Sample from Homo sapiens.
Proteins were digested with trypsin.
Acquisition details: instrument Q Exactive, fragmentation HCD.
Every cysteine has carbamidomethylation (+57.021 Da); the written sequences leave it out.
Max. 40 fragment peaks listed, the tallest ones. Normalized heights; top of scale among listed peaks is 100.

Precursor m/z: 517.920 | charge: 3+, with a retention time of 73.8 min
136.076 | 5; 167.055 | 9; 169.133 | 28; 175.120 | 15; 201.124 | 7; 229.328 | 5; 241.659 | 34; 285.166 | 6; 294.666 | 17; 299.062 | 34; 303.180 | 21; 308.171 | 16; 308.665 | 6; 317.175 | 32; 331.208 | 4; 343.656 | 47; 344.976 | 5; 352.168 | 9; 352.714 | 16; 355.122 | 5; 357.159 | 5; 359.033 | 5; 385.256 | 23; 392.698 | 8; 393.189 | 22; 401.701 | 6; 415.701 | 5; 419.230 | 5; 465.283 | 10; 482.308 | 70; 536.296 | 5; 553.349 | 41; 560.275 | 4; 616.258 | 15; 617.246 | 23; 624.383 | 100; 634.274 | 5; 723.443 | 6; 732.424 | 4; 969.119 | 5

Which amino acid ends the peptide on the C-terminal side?
The residue is arginine (R).

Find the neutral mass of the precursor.
Using (m/z − 1.00728) × 3, the mass is 1550.738 Da.

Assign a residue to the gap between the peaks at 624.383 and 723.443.
They sit 99.060 apart, and that matches valine (V) (residue mass 99.068).

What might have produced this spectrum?
QRS[Phospho]LS[Phospho]PVAAPPLR
Confidence: 99%

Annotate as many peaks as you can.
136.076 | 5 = none; 167.055 | 9 = none; 169.133 | 28 = none; 175.120 | 15 = y1; 201.124 | 7 = none; 229.328 | 5 = none; 241.659 | 34 = y4++; 285.166 | 6 = b2; 294.666 | 17 = none; 299.062 | 34 = none; 303.180 | 21 = none; 308.171 | 16 = none; 308.665 | 6 = none; 317.175 | 32 = none; 331.208 | 4 = none; 343.656 | 47 = none; 344.976 | 5 = none; 352.168 | 9 = none; 352.714 | 16 = none; 355.122 | 5 = none; 357.159 | 5 = none; 359.033 | 5 = none; 385.256 | 23 = y3; 392.698 | 8 = none; 393.189 | 22 = none; 401.701 | 6 = none; 415.701 | 5 = b7-H3PO4++; 419.230 | 5 = none; 465.283 | 10 = y4-NH3; 482.308 | 70 = y4; 536.296 | 5 = none; 553.349 | 41 = y5; 560.275 | 4 = none; 616.258 | 15 = none; 617.246 | 23 = none; 624.383 | 100 = y6; 634.274 | 5 = b5-H3PO4; 723.443 | 6 = y7; 732.424 | 4 = none; 969.119 | 5 = none

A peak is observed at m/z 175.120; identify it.
What appears at m/z 175.120 is y1, namely the last residue (R), charge 1+.

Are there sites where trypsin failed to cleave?
1 left uncut: after R2.

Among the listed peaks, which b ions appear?
b2.

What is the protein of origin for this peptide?
Putative RNA-binding protein 15B (RBM15B, Q8NDT2), residues 263 to 275.